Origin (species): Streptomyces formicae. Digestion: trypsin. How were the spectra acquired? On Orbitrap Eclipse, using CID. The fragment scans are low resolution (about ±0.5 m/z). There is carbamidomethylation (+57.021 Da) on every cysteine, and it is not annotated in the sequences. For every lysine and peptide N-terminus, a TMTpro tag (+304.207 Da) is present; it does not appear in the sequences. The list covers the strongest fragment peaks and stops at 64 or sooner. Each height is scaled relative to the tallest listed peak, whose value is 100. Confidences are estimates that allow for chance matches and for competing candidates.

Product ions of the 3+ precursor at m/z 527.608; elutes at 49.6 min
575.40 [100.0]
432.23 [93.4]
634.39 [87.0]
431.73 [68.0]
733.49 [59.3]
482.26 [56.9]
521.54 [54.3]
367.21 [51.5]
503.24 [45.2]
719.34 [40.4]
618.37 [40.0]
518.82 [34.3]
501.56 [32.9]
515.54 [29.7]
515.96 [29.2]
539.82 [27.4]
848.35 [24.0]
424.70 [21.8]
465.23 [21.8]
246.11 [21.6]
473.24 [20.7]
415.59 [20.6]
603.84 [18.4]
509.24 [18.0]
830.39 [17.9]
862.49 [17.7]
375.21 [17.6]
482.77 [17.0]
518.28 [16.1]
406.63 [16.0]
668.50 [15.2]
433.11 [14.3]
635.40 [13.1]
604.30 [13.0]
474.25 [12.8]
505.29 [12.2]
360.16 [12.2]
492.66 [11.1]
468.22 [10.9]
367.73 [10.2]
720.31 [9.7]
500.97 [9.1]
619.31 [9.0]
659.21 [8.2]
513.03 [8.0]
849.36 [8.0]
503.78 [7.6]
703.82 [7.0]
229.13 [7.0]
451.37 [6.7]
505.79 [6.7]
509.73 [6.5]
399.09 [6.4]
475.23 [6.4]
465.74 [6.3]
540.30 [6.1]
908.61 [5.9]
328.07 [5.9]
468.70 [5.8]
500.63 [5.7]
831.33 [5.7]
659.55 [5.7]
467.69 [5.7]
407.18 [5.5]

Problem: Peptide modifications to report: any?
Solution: The answer is no.

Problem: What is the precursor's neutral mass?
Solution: A neutral mass of 1579.802 Da follows from (m/z − 1.00728) × 3.

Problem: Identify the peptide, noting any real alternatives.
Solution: SEIVETDAGEAR (0.99)

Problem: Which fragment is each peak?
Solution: 246.11 is y(2)+, 375.21 is y(3)+, 432.23 is y(4)+, 503.24 is y(5)+, 618.37 is y(6)+, 719.34 is y(7)+, 360.16 is y(7)++, 848.35 is y(8)+, 424.70 is y(8)++, 634.39 is b(3)+, 733.49 is b(4)+, 862.49 is b(5)+, 482.26 is b(6)++, 539.82 is b(7)++, 575.40 is b(8)++, 603.84 is b(9)++, 668.50 is b(10)++, 703.82 is b(11)++, 229.13 is y(2)-NH3+, 830.39 is y(8)-H2O+, 465.23 is y(9)-H2O++, 473.24 is b(6)-H2O++, 433.11 is y(4)+ isotope, 619.31 is y(6)+ isotope, 635.40 is b(3)+ isotope, 720.31 is y(7)+ isotope, 849.36 is y(8)+ isotope

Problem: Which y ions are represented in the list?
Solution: y2, y3, y4, y5, y6, y7 and y8.

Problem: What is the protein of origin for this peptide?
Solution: Esterase/lipase/thioesterase family active site (KY5_5341, A0A291QF70), residues 4 to 15.

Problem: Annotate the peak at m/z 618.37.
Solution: m/z 618.37 represents y(6)+, namely the last 6 residues (DAGEAR), charge 1+.

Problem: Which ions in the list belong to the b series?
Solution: b3, b4, b5, b6, b7, b8, b9, b10 and b11.